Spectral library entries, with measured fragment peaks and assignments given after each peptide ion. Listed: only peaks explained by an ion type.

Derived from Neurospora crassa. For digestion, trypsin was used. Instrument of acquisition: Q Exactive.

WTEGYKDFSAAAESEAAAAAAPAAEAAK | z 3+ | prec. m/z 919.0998
102.056[171] immonium E
115.087[116] internal AA-28
120.082[228] immonium F
129.103[247] y_1-18
136.076[180] immonium Y
143.082[142] internal AA
147.113[117] y_1
159.092[366] immonium W
169.098[196] internal AP
199.071[154] internal ES-18
201.088[223] internal AE
201.123[148] y_2-17
214.119[226] internal AAA
217.082[182] internal ES
218.149[91] y_2
231.097[113] internal TE
235.107[74] internal FS
240.135[226] internal AAP
272.126[181] internal AAE
285.156[111] internal AAAA
289.188[195] y_3
311.173[129] internal AAAP
343.161[84] internal AAAE
359.158[91] internal AAES
369.178[294] internal PAAE
418.226[124] y_4
440.215[294] internal PAAEA
489.269[179] y_5
511.254[218] internal PAAEAA
619.249[78] b_5-18
628.776[74] b_11^2
657.359[1000] y_7
664.295[100] b_12^2
728.396[577] y_8
799.434[578] y_9
821.412[82] y_19^2
870.469[473] y_10
941.509[392] y_11
1012.550[201] y_12
1238.561[90] b_11-18
1256.566[173] b_11
How sure: 99%

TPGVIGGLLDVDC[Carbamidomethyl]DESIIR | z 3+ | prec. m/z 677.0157
102.056[120] immonium E
133.044[225] immonium C(cam)
155.082[183] internal PG
158.093[134] y_1-17
171.113[128] a_2
173.129[163] internal SI-28
175.120[1000] y_1
187.108[449] internal DV-28
199.181[120] internal LL-28
201.124[215] internal SI
215.103[204] internal DV
227.176[150] internal LL
228.134[154] a_3
229.118[280] internal LD
254.151[340] internal PGV
256.129[181] b_3
271.178[187] y_2-17
276.065[240] internal DC[Carbamidomethyl]
288.203[348] y_2
327.204[281] a_4
355.199[336] b_4
367.235[175] internal PGVI
401.287[157] y_3
450.279[162] b_5-18
468.285[212] b_5
488.321[609] y_4
564.315[183] b_7-18
582.326[244] b_7
599.357[148] y_5-18
617.364[682] y_5
667.420[202] a_8
695.419[450] b_8
732.392[659] y_6
892.422[713] y_7
923.524[410] b_10
989.439[129] y_8-18
1007.447[826] y_8
1106.519[128] y_9
1221.538[129] y_10
How sure: 99%

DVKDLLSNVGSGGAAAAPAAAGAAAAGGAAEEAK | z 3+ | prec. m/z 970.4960
115.087[125] internal AA-28
129.103[483] y_1-18
130.087[147] y_1-17
141.102[222] internal AP-28
143.082[122] internal AA
147.113[187] y_1
169.097[516] internal AP
200.104[69] internal GAA
201.124[70] y_2-17
202.083[138] internal SN
218.150[206] y_2
240.135[774] internal AAP
257.124[121] internal GGAA
271.140[154] internal NVG
311.171[377] internal AAAP
329.182[176] y_3-18
347.192[176] y_3
368.194[253] internal PAAAG
439.231[185] internal PAAAGA
441.201[134] b_4-17
458.223[209] b_4
476.235[157] y_4
547.271[187] y_5
618.312[128] y_6
675.333[415] y_7
684.393[188] b_6
732.354[1000] y_8
803.390[712] y_9
874.427[620] y_10
945.461[445] y_11
1016.490[183] y_12
1073.521[566] y_13
1144.560[244] y_14
1215.588[146] y_15
1383.693[406] y_17
How sure: 99%